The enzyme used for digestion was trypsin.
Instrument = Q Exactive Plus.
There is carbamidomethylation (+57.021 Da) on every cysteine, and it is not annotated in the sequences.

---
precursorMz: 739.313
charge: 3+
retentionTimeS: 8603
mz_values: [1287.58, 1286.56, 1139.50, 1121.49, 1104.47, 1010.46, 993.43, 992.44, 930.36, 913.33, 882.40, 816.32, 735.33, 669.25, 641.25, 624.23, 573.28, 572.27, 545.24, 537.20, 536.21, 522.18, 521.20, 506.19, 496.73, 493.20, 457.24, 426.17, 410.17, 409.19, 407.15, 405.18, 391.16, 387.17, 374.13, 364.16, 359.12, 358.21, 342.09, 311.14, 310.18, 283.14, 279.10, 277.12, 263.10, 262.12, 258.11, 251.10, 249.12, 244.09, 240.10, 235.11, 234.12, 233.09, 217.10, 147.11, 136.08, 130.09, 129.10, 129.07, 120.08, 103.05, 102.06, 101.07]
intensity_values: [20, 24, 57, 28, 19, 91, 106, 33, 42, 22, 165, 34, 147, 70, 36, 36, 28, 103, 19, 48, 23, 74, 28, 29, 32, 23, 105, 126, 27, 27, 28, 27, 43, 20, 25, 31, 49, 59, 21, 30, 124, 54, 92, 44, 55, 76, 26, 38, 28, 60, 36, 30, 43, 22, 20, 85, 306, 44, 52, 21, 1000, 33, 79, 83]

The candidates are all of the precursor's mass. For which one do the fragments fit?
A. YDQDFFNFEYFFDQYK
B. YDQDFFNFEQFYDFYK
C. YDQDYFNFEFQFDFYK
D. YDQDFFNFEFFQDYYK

B

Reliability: 99%
Matched peaks: y1 at 147.11, y2 at 310.18, y3 at 457.24, y4 at 572.27, y5 at 735.33, y6 at 882.40, y7 at 1010.46, y8 at 1139.50, y9 at 1286.56, b2 at 279.10, b3 at 407.15, b4 at 522.18, b5 at 669.25, b6 at 816.32, b7 at 930.36, y1-H2O at 129.10, y1-NH3 at 130.09, y7-H2O at 992.44, y7-NH3 at 993.43, y7-H2O++ at 496.73, y8-H2O at 1121.49, b7-NH3 at 913.33, a2 at 251.10, a5 at 641.25, FN-CO internal at 234.12, DF-CO internal at 235.11, EQ-H2O internal at 240.10, DQ internal at 244.09, FE-CO internal at 249.12, EQ internal at 258.11, FN internal at 262.12, DF internal at 263.10, FE internal at 277.12, FY-CO internal at 283.14, FY internal at 311.14, DQD internal at 359.12, FEQ-H2O internal at 387.17, QDF internal at 391.16, FEQ internal at 405.18, DFF internal at 410.17, FYD internal at 426.17, DQDF internal at 506.19, Imm-Q at 101.07, Imm-E at 102.06, Imm-F at 120.08, Imm-Y at 136.08